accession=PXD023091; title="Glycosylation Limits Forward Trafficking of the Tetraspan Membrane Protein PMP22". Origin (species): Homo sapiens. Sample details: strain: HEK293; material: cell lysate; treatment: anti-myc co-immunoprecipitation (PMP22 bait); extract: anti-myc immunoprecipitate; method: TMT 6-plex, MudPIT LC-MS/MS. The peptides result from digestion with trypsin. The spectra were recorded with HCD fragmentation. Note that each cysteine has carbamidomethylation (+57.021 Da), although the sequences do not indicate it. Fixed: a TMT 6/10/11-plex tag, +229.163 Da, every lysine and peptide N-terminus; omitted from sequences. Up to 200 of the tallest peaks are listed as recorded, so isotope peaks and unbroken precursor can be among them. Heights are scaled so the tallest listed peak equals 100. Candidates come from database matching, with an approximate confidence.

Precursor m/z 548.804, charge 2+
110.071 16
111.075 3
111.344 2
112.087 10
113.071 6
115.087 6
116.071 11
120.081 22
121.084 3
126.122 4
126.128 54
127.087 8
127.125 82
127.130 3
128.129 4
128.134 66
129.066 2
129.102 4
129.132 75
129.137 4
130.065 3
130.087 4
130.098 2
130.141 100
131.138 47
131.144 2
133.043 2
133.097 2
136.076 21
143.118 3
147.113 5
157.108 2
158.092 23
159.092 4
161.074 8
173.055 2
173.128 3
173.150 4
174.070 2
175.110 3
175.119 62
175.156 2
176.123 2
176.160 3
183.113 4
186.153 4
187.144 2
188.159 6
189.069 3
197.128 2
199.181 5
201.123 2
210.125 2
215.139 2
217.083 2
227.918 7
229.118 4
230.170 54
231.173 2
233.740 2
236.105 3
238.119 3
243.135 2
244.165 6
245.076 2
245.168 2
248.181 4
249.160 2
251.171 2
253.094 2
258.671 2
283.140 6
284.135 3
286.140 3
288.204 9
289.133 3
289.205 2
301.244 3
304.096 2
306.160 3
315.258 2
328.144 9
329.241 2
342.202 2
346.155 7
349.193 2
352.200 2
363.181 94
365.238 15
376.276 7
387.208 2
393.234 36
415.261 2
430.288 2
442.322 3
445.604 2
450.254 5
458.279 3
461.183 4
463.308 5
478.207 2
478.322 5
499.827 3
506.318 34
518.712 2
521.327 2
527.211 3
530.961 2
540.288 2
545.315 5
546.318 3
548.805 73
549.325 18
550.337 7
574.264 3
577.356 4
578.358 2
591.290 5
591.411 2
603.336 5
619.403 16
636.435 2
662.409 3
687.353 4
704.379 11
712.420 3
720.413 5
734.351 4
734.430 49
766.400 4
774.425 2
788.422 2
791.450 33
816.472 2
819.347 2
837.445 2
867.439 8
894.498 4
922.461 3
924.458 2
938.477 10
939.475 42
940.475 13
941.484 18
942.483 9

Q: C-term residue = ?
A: Arginine (R)

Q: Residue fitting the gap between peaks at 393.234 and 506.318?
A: The peaks are 113.084 apart, matching leucine or isoleucine (L/I) with residue mass 113.084.

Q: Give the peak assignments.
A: y1 at 175.12, y2 at 306.16, y3 at 363.18, y4 at 478.21, y5 at 591.29, y6 at 704.38, b1 at 393.23, b2 at 506.32, b3 at 619.40, b4 at 734.43, b5 at 791.45, y1-H2O at 157.11, y1-NH3 at 158.09, y2-NH3 at 289.13, y3-NH3 at 346.16, y4-NH3 at 461.18, y5-NH3 at 574.26, y6-NH3 at 687.35, a1 at 365.24, a2 at 478.32, a3 at 591.41, prec-NH3++ at 540.29, prec++ at 548.81, int GM-CO at 161.07, int DG at 173.06, int GM at 189.07, int LD-CO at 201.12, int LD at 229.12, int LDG at 286.14, int DGM at 304.10, int LLD at 342.20, immonium R-NH3 at 112.09, immonium Y at 136.08, cleaved tag at 230.17, reporter ion at 126.12, reporter ion at 126.13, reporter ion at 127.13, reporter ion at 127.13, reporter ion at 128.13, reporter ion at 128.13, reporter ion at 129.13, reporter ion at 129.14, reporter ion at 130.14, reporter ion at 131.14, reporter ion at 131.14, y1 M+1 at 176.12, cleaved tag M+1 at 231.17

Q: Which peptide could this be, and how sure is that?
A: YLLDGMR 0.99